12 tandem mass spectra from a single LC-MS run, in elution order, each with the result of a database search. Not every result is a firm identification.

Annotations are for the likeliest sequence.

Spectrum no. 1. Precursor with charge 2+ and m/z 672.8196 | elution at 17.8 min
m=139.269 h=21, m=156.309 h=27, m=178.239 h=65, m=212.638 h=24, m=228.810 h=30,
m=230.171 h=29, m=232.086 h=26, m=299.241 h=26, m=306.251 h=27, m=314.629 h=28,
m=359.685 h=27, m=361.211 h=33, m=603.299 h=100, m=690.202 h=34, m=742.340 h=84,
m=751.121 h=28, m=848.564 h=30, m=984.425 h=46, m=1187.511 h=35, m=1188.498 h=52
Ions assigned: {"y5": 603.299, "y8 +HED": 984.425, "b1 +(tmt)-M": 361.211, "b4 +HED": 742.340, "tag ion": 230.171}
Suggested sequence: (tmt)-MHEDHAYGR - 90%
Modifications: a TMT 6/10/11-plex tag on the N-terminus
Formula: C54[13C]4H86N17[15N]O17S
Calculated mass: 1343.6244 Da
Share of listed intensity explained: 38%
Protein's organism: Felis catus
Measured neutral mass: 1343.625 Da

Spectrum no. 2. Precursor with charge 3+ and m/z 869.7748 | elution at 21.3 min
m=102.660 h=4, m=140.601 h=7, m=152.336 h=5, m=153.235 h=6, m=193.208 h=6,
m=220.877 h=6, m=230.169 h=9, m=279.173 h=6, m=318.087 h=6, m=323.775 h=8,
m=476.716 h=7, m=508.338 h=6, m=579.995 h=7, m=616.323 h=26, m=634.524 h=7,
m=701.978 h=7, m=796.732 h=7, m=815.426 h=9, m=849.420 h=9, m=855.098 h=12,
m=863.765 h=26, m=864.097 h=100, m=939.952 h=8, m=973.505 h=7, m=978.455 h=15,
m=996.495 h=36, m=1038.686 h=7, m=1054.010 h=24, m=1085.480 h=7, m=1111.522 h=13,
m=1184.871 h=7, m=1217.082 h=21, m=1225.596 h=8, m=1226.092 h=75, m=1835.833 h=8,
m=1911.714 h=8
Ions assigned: {"y10": 978.455, "y17^2": 939.952, "y18^2 +L": 996.495, "y19^2 +D": 1054.010, "y20^2 +D": 1111.522, "b3 +(tmt)-RDD": 616.323, "b11^2": 815.426, "b14^2 +STQ": 973.505, "precursor-H2O^3": 863.765, "precursor-NH3^3": 864.097, "tag ion": 230.169}
Suggested sequence: (tmt)-RDDLGK(tmt)GGNEESTQTGNAGSR - 90%
Modifications: a TMT 6/10/11-plex tag on the N-terminus and a TMT 6/10/11-plex tag on K6
Formula: C98[13C]8H177N33[15N]2O41
Calculated mass: 2606.3050 Da
Share of listed intensity explained: 52%
Measured neutral mass: 2606.303 Da

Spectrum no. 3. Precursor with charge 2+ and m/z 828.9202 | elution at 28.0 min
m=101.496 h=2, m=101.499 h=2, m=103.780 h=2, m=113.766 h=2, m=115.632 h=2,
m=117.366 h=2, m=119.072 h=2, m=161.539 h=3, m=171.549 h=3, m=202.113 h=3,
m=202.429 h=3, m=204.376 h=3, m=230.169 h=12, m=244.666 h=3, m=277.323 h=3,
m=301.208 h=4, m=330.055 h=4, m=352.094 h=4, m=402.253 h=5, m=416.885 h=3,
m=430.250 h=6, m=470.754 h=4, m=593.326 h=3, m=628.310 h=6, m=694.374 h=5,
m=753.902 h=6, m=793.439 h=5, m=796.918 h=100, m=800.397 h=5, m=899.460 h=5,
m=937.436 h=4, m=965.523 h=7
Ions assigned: {"y4": 694.374, "y5 +V": 793.439, "y7 +TA": 965.523, "b1 +(tmt)-A": 301.208, "b2 +E": 430.250, "b4-CH4SO": 628.310, "b6-CH4SO": 800.397, "b7-CH4SO": 899.460, "a2": 402.253, "precursor-CH4SO^2": 796.918, "tag ion": 230.169}
Suggested sequence: (tmt)-AEM(ox)DTAVASC(cam)K(tmt) - 90%
Modifications: a TMT 6/10/11-plex tag on the N-terminus, oxidation on M3, carbamidomethylation on C10 and a TMT 6/10/11-plex tag on K11
Formula: C62[13C]8H119N15[15N]2O24S2
Calculated mass: 1655.8264 Da
Share of listed intensity explained: 71%
Protein's organism: Felis catus
Measured neutral mass: 1655.826 Da

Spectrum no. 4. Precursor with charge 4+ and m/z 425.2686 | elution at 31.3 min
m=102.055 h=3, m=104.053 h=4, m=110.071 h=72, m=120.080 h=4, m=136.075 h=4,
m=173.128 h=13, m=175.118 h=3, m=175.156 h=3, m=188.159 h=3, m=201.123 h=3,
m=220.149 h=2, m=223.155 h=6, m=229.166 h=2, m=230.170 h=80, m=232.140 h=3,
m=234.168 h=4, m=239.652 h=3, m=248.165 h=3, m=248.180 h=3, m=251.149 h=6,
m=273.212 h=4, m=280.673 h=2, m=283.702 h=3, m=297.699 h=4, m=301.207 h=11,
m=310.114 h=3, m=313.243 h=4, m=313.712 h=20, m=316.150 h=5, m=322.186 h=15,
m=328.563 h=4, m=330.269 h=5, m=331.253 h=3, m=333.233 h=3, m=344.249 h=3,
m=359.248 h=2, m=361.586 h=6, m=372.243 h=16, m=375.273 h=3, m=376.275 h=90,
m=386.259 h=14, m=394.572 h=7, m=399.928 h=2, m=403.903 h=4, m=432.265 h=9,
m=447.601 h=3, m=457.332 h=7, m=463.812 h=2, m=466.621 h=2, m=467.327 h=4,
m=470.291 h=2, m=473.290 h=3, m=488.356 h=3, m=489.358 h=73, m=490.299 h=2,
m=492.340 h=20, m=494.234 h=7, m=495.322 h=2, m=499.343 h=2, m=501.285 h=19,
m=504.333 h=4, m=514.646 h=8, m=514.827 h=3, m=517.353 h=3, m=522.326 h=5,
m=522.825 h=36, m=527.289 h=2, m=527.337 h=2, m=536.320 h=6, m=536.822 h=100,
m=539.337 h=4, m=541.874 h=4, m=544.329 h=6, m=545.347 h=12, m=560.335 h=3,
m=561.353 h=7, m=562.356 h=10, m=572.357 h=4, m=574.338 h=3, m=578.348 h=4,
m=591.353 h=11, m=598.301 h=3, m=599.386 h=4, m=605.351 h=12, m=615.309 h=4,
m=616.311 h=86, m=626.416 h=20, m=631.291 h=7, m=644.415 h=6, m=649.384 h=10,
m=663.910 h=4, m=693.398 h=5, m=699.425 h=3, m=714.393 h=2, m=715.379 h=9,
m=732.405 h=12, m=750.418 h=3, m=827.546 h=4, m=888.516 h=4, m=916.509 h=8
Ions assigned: {"y1 +K(tmt)": 376.275, "y2 +L": 489.358, "y3 +H": 626.416, "y3^2": 313.712, "y4^2 +K(tmt)": 492.340, "y4^3": 328.563, "y5^2 +V": 541.874, "y5^3": 361.586, "y6^2 +D": 599.386, "y6^3": 399.928, "y7^2 +E": 663.910, "y8^2 +A": 699.425, "y8^3": 466.621, "b1 +(tmt)-A": 301.207, "b2 +A": 372.243, "b3 +E": 501.285, "b4 +D": 616.311, "b5 +V": 715.379, "b6^2 +K(tmt)": 536.822, "b7^2 +H": 605.351, "b7^3": 403.903, "y1-NH3": 359.248, "b4-H2O": 598.301, "a1": 273.212, "a2": 344.249, "a3": 473.290, "internal-HL-CO": 223.155, "internal-HL": 251.149, "internal-VK(tmt)": 457.332, "internal-K(tmt)H-CO": 467.327, "internal-K(tmt)H": 495.322, "internal-DVK(tmt)": 572.357, "imm(E)": 102.055, "imm(H)": 110.071, "tag ion": 230.170}
Suggested sequence: (tmt)-AAEDVK(tmt)HLK(tmt) - 99%
Modifications: a TMT 6/10/11-plex tag on the N-terminus, a TMT 6/10/11-plex tag on K6 and a TMT 6/10/11-plex tag on K9
Formula: C68[13C]12H135N16[15N]3O20
Calculated mass: 1697.0444 Da
Share of listed intensity explained: 67%
Protein's organism: Felis catus
Measured neutral mass: 1697.045 Da

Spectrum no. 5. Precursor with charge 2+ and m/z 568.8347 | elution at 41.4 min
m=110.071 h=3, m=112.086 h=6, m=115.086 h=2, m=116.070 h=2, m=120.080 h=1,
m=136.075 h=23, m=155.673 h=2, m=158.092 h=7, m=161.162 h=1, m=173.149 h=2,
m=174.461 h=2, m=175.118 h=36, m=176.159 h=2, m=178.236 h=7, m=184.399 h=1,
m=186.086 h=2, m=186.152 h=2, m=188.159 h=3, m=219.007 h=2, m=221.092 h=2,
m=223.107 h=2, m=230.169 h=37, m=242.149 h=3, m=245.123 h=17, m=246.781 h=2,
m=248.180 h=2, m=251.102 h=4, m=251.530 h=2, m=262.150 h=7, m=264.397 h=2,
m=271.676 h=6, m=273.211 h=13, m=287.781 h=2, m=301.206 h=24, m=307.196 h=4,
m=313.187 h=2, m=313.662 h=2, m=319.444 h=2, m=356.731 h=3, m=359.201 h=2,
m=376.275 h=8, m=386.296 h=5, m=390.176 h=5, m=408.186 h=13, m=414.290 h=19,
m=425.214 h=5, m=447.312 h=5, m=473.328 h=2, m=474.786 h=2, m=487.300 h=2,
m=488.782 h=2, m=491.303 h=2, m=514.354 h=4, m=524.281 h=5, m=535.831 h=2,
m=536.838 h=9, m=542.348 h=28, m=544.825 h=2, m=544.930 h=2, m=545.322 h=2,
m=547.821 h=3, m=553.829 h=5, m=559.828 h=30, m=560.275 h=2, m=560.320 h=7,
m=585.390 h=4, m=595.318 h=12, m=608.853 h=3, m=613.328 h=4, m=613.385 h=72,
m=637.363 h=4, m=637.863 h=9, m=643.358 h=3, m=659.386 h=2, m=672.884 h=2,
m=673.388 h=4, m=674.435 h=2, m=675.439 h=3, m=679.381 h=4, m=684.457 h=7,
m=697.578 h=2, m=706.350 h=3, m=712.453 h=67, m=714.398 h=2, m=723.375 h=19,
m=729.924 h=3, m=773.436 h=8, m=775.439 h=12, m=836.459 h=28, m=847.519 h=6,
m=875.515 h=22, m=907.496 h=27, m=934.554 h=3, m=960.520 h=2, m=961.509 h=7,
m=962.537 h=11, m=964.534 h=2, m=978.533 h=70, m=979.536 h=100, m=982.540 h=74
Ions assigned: {"y1 +R": 175.118, "y2 +S": 262.150, "y3 +Y": 425.214, "y4 +V": 524.281, "y5 +A": 595.318, "y6 +Q": 723.375, "y7 +L": 836.459, "b1 +(tmt)-A": 301.206, "b2 +L": 414.290, "b3 +Q": 542.348, "b4 +A": 613.385, "b5 +V": 712.453, "b6 +Y": 875.515, "y1-NH3": 158.092, "y2-NH3": 245.123, "y3-NH3": 408.186, "y6-NH3": 706.350, "a1": 273.211, "a2": 386.296, "a3": 514.354, "a4": 585.390, "a5": 684.457, "a6": 847.519, "precursor-H2O^2": 559.828, "precursor-NH3^2": 560.320, "internal-YS-CO": 223.107, "internal-LQ": 242.149, "internal-YS": 251.102, "internal-LQA": 313.187, "imm(R-NH3)": 112.086, "imm(Y)": 136.075, "tag ion": 230.169}
Suggested sequence: (tmt)-ALQAVYSR - 99%
Modifications: a TMT 6/10/11-plex tag on the N-terminus
Formula: C48[13C]4H86N13[15N]O14
Calculated mass: 1135.6552 Da
Share of listed intensity explained: 53%
Protein's organism: Felis catus
Measured neutral mass: 1135.655 Da

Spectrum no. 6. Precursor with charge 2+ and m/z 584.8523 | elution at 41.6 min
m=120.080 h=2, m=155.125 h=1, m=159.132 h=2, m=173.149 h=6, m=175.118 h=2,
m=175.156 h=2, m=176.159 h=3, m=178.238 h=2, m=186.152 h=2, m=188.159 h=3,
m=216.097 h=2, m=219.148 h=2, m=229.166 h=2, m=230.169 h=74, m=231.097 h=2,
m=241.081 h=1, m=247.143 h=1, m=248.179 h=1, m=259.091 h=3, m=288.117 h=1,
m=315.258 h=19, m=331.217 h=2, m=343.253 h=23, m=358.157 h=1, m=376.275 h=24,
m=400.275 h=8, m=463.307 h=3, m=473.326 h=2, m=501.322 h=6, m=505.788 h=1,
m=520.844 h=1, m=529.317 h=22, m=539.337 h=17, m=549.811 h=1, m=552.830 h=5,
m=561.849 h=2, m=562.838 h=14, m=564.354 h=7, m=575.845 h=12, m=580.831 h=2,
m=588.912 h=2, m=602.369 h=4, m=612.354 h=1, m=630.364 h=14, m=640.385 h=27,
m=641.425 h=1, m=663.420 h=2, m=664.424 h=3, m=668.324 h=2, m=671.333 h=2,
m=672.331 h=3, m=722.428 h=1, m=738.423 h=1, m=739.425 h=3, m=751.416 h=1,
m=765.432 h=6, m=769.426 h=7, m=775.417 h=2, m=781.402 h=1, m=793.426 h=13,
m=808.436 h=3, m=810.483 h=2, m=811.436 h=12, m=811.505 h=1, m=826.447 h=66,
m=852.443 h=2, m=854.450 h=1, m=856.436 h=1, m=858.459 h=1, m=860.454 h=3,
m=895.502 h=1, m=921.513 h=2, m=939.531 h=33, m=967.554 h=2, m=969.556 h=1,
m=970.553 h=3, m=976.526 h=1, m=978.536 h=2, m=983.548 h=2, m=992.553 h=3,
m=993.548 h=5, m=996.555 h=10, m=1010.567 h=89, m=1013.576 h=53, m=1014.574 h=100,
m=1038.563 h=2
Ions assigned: none
Suggested sequence: none found
Measured neutral mass: 1167.690 Da

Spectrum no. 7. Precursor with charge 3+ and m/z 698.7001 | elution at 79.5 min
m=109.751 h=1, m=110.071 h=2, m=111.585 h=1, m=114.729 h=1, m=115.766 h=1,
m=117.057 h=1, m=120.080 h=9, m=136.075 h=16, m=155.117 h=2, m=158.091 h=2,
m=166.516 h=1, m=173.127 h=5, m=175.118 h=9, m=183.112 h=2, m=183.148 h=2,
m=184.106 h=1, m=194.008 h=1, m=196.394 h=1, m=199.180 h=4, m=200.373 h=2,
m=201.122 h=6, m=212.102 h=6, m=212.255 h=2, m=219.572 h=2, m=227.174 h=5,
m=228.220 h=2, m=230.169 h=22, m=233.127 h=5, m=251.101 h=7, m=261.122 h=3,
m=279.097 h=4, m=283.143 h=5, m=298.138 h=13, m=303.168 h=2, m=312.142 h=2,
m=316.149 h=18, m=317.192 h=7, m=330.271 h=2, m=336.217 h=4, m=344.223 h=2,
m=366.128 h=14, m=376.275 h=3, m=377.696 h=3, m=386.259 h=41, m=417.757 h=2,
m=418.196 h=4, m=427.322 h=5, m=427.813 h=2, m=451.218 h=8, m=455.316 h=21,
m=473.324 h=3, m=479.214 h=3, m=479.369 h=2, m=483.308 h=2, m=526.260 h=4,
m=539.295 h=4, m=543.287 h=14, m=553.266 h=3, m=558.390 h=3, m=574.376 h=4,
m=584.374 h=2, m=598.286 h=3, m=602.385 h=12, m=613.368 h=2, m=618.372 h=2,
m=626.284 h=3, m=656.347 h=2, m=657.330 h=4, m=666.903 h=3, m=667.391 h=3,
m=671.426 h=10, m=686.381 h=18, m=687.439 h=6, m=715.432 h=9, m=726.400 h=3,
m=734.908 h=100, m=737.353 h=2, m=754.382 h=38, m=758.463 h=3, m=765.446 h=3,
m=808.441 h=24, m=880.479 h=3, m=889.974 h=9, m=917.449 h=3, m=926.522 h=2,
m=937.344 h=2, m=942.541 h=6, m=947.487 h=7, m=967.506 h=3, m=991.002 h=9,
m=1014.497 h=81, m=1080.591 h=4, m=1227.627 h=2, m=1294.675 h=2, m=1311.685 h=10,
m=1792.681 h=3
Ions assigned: none
Suggested sequence: unidentified
Measured neutral mass: 2093.078 Da

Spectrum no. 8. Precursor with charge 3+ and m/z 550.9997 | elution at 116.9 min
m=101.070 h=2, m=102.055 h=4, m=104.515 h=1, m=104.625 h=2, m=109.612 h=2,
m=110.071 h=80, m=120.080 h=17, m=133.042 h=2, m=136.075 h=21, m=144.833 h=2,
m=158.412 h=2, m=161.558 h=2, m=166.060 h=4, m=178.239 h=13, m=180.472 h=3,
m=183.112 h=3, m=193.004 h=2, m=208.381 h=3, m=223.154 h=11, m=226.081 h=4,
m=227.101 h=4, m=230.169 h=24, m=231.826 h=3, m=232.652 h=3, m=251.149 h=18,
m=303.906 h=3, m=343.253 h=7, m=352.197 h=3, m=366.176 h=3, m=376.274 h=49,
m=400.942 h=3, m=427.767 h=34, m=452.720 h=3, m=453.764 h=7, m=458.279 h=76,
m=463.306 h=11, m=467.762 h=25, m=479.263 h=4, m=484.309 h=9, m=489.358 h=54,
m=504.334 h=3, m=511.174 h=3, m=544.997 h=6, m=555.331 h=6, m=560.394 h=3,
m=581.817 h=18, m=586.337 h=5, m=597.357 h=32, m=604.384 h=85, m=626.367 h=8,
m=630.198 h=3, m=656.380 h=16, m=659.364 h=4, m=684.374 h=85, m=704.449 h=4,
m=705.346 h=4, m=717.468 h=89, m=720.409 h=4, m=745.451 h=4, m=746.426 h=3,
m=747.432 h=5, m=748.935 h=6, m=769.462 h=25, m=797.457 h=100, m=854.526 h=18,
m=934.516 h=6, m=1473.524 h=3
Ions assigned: {"y1 +K(tmt)": 376.274, "y2 +I": 489.358, "y3 +D": 604.384, "y4 +L": 717.468, "y5 +H": 854.526, "y5^2": 427.767, "y6^2 +L": 484.309, "y8^2 +PE": 597.357, "b1 +(tmt)-L": 343.253, "b2 +D": 458.279, "b3 +P": 555.331, "b4 +E": 684.374, "b5 +L": 797.457, "b6 +H": 934.516, "b6^2": 467.762, "b8^2 +LD": 581.817, "a4": 656.380, "a5": 769.462, "precursor-H2O^3": 544.997, "internal-LH-CO": 223.154, "internal-PE": 227.101, "internal-LH": 251.149, "internal-HLD": 366.176, "internal-LHLD": 479.263, "imm(E)": 102.055, "imm(H)": 110.071, "tag ion": 230.169}
Suggested sequence: (tmt)-LDPELHLDIK(tmt) - 99%
Modifications: a TMT 6/10/11-plex tag on the N-terminus and a TMT 6/10/11-plex tag on K10
Formula: C70[13C]8H129N15[15N]2O21
Calculated mass: 1649.9758 Da
Share of listed intensity explained: 83%
Protein's organism: Felis catus
Measured neutral mass: 1649.977 Da

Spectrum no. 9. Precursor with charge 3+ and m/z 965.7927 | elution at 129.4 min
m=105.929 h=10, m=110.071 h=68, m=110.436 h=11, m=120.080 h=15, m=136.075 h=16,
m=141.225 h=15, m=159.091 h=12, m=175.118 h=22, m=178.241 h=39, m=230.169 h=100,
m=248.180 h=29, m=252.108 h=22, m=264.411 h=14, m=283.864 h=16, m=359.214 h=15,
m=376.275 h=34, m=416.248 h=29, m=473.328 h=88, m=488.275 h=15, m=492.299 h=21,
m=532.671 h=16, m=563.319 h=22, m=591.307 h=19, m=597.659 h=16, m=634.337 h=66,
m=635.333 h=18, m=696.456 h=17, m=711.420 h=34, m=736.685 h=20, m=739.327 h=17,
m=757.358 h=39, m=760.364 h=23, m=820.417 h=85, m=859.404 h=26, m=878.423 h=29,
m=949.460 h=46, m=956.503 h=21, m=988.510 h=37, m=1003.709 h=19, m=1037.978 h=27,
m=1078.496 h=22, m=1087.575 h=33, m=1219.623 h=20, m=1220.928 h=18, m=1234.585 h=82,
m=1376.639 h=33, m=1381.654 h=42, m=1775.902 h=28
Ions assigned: none
Suggested sequence: no reliable match
Measured neutral mass: 2894.356 Da

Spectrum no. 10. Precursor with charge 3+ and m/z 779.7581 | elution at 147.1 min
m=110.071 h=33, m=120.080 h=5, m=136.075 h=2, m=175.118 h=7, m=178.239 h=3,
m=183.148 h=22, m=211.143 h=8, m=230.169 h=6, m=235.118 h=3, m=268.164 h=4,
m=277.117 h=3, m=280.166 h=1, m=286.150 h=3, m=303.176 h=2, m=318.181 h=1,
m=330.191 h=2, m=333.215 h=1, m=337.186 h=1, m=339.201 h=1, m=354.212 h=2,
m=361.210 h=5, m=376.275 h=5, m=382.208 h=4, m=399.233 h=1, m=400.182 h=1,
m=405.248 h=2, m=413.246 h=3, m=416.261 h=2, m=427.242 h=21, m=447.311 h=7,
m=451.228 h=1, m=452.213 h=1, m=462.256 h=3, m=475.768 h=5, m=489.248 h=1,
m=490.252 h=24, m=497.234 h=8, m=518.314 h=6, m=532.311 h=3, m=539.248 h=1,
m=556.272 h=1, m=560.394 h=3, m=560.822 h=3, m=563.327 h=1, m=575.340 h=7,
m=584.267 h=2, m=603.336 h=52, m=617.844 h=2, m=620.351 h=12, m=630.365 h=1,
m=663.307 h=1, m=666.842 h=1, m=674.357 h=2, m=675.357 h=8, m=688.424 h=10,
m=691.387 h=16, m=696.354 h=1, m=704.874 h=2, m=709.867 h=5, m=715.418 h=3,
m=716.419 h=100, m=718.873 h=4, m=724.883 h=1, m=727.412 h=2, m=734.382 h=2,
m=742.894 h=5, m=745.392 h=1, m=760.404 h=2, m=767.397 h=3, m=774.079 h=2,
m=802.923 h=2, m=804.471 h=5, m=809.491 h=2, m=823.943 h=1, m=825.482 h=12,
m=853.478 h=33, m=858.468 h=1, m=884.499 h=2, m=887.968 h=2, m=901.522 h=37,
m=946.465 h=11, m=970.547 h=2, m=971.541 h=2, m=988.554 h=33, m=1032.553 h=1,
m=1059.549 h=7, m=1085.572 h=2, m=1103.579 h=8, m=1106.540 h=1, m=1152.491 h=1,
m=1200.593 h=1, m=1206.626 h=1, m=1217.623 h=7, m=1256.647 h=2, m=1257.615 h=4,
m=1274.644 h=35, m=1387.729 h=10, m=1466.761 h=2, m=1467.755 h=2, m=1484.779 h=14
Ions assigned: {"y1 +R": 175.118, "y2 +Q": 303.176, "y3 +L": 416.261, "y4 +F": 563.327, "y5 +G": 620.351, "y6 +A": 691.387, "y7 +I": 804.471, "y8 +P": 901.522, "y9 +S": 988.554, "y10 +D": 1103.579, "y11 +N": 1217.623, "y12 +G": 1274.644, "y13 +L": 1387.729, "y14 +P": 1484.779, "y14^2": 742.894, "b1 +(tmt)-M": 361.210, "b2 +E": 490.252, "b3 +L": 603.336, "b4 +L": 716.419, "b5 +H": 853.478, "b5^2": 427.242, "b6^2 +P": 475.768, "b7^2 +L": 532.311, "b8^2 +G": 560.822, "b9^2 +N": 617.844, "b10^2 +D": 675.357, "b11^2 +S": 718.873, "b12^2 +P": 767.397, "b13^2 +I": 823.943, "b15^2 +AG": 887.968, "y2-NH3": 286.150, "y3-NH3": 399.233, "y6-NH3": 674.357, "y8-NH3": 884.499, "y9-H2O": 970.547, "y10-H2O": 1085.572, "y11-NH3": 1200.593, "y12-NH3": 1257.615, "y14-H2O": 1466.761, "y14-NH3": 1467.755, "y14-NH3^2": 734.382, "b10-NH3^2": 666.842, "b11-H2O^2": 709.867, "a1": 333.215, "a2": 462.256, "a3": 575.340, "a4": 688.424, "a5": 825.482, "precursor-NH3^3": 774.079, "internal-PL-CO": 183.148, "internal-PL": 211.143, "internal-HP": 235.118, "internal-PLG": 268.164, "internal-GFL": 318.181, "internal-PIAG": 339.201, "internal-PLGN": 382.208, "internal-LGND": 400.182, "internal-PLGND": 497.234, "internal-PLGNDS": 584.267, "imm(H)": 110.071, "imm(F)": 120.080, "tag ion": 230.169}
Suggested sequence: (tmt)-MELLHPLGNDSPIAGFLQR - 99%
Modifications: a TMT 6/10/11-plex tag on the N-terminus
Formula: C102[13C]4H170N27[15N]O29S
Calculated mass: 2336.2514 Da
Share of listed intensity explained: 87%
Protein's organism: Felis catus
Measured neutral mass: 2336.252 Da

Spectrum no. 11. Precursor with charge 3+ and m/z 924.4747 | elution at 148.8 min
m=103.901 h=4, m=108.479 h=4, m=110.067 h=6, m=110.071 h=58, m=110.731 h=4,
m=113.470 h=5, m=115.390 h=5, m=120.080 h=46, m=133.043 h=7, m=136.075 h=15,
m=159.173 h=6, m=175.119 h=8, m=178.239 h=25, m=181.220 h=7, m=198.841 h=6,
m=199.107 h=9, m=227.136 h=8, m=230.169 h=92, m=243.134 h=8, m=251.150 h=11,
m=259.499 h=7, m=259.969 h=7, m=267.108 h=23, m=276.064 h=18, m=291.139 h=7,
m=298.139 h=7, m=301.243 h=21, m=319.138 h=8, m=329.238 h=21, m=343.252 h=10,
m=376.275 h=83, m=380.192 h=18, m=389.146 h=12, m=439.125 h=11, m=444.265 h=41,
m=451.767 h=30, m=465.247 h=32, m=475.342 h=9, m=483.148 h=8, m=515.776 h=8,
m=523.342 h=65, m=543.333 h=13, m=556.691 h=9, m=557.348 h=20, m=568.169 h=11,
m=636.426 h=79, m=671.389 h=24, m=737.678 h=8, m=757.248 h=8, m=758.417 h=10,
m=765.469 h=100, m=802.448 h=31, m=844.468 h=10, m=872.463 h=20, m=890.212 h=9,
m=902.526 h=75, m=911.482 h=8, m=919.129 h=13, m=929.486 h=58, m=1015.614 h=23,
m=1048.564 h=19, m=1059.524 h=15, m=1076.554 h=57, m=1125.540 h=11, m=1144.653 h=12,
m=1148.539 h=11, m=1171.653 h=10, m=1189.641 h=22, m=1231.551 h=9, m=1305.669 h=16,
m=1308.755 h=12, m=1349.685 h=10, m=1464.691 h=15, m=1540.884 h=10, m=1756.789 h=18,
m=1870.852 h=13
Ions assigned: {"y1 +K(tmt)": 376.275, "y2 +F": 523.342, "y3 +L": 636.426, "y4 +E": 765.469, "y5 +H": 902.526, "y5^2": 451.767, "y6 +L": 1015.614, "y7 +E": 1144.653, "b1 +(tmt)-V": 329.238, "b2 +D": 444.265, "b3 +L": 557.348, "b4 +N": 671.389, "b5 +S": 758.417, "b6 +N": 872.463, "b7 +G": 929.486, "b8 +F": 1076.554, "b9 +I": 1189.641, "b11 +C(cam)D": 1464.691, "b13 +YE": 1756.789, "b7-H2O": 911.482, "b8-NH3": 1059.524, "a1": 301.243, "a6": 844.468, "a8": 1048.564, "internal-EL": 243.134, "internal-LH": 251.150, "internal-HE": 267.108, "internal-C(cam)D": 276.064, "internal-NGF": 319.138, "internal-ELH": 380.192, "internal-IC(cam)D": 389.146, "internal-C(cam)DY": 439.125, "internal-C(cam)DYE": 568.169, "imm(H)": 110.071, "imm(F)": 120.080, "imm(C(cam))": 133.043, "imm(Y)": 136.075, "tag ion": 230.169}
Suggested sequence: (tmt)-VDLNSNGFIC(cam)DYELHELFK(tmt) - 99%
Modifications: a TMT 6/10/11-plex tag on the N-terminus, carbamidomethylation on C10 and a TMT 6/10/11-plex tag on K19
Formula: C120[13C]8H193N27[15N]2O37S
Calculated mass: 2770.4042 Da
Share of listed intensity explained: 75%
Protein's organism: Felis catus
Measured neutral mass: 2770.402 Da

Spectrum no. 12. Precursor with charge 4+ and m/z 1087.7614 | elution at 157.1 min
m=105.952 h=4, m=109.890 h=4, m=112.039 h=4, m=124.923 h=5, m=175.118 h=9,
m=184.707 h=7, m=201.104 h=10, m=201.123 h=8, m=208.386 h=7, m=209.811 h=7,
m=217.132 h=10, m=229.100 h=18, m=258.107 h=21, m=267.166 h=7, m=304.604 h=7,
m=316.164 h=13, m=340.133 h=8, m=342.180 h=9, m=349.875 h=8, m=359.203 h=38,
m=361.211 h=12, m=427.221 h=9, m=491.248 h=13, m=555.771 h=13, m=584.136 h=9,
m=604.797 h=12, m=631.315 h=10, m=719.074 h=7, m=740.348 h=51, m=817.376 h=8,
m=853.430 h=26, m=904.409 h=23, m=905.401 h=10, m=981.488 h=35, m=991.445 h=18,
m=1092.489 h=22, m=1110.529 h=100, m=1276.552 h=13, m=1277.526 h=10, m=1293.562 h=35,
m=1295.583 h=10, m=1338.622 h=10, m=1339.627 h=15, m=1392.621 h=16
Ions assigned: {"y1 +R": 175.118, "y3 +PS": 359.203, "y6 +GSQ": 631.315, "y6^2": 316.164, "y8 +GE": 817.376, "y9 +S": 904.409, "y10 +S": 991.445, "y11 +T": 1092.489, "y13 +SN": 1293.562, "y14 +V": 1392.621, "b1 +(tmt)-M": 361.211, "b4 +YTD": 740.348, "b5 +I": 853.430, "b6 +Q": 981.488, "b7 +E": 1110.529, "b9 +PM": 1338.622, "y3-NH3": 342.180, "internal-PM-CO": 201.104, "internal-LS": 201.123, "internal-PM": 229.100, "internal-QE": 258.107, "b9+i": 1339.627}
Suggested sequence: (tmt)-MYTDIQEPMLSAAQEQFGGNPFASLVSNTSSGEGSQPSR - 90%
Modifications: a TMT 6/10/11-plex tag on the N-terminus
Formula: C182[13C]4H288N49[15N]O66S2
Calculated mass: 4347.0263 Da
Share of listed intensity explained: 73%
Protein's organism: Felis catus
Measured neutral mass: 4347.016 Da

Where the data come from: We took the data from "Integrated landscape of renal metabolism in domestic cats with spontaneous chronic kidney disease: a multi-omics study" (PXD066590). Organism of origin: Felis catus. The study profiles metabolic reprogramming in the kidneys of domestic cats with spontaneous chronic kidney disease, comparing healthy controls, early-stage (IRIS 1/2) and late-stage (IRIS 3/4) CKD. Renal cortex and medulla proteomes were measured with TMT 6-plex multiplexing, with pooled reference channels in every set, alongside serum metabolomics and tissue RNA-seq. Conditions of this sample: material: kidney cortex. The proteins were cleaved with trypsin. Analysis was carried out on Orbitrap Fusion Lumos.